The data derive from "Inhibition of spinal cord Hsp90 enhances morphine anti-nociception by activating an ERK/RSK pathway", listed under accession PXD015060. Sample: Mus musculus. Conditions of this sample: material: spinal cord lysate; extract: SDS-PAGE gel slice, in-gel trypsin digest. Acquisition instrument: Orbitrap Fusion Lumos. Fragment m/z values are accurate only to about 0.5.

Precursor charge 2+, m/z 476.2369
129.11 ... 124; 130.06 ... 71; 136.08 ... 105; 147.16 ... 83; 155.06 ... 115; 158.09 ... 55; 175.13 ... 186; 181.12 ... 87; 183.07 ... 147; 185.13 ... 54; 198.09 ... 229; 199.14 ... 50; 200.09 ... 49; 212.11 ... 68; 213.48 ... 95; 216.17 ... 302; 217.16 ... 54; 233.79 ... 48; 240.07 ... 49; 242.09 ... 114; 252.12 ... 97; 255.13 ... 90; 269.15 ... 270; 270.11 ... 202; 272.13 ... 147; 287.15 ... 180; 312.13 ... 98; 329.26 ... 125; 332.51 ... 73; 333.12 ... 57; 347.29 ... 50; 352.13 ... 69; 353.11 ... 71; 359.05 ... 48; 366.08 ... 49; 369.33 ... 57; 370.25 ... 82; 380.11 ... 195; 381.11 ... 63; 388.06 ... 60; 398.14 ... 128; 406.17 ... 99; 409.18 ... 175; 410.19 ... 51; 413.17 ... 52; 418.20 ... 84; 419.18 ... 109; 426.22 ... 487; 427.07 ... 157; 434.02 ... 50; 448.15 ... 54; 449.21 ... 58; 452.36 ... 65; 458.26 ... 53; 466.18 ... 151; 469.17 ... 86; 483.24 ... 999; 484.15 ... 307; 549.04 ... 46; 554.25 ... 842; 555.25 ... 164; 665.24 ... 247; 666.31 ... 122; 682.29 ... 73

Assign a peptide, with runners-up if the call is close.
(-nh3)-QASQAGPGPR
Match probability: 0.99

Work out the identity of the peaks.
y5 (483.24), y6 (554.25), y4 (426.22), y5 iso1 (484.15), b3 (270.11), b4-H2O (380.11), y1 (175.13), y4-NH3 (409.18), y6 iso1 (555.25), y4 iso1 (427.07), y5-NH3 (466.18), b2 (183.07), y2 (272.13), b4 (398.14), y3 (329.26), a2 (155.06), a3 (242.09), y3-NH3 (312.13), b3-H2O (252.12), y2-NH3 (255.13), b5 (469.17), y7 (682.29), y1-NH3 (158.09), y4-NH3 iso1 (410.19)

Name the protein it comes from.
Synapsin-1 (Syn1, O88935), residues 603 to 612.

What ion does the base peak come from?
The ion observed at m/z 483.24 is y5. It represents the last 5 residues (GPGPR), charge 1+.